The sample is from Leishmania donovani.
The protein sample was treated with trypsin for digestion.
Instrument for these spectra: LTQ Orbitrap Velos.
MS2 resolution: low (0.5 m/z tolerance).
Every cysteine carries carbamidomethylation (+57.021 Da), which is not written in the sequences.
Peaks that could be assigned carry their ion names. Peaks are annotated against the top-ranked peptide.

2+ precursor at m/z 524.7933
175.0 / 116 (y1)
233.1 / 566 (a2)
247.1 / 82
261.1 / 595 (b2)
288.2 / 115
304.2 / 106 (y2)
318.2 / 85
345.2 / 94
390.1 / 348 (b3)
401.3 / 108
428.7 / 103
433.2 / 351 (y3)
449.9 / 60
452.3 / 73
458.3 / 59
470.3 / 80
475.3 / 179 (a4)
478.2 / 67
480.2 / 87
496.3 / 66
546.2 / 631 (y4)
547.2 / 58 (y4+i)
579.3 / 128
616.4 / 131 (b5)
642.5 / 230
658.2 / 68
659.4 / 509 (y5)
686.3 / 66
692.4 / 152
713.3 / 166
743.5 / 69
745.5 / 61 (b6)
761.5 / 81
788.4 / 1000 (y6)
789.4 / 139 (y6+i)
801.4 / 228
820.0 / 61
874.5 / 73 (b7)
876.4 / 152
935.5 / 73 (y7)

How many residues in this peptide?
The peptide has 8 residues.

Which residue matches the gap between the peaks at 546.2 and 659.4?
With a residue mass of 113.1, leucine or isoleucine (L/I) matches the gap of 113.2.

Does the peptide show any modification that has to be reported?
No modification to report.

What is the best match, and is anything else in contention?
1. LFEIIEER - 99%

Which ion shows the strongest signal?
At m/z 788.4 the ion is y6, which denotes the last 6 residues (EIIEER), charge 1+.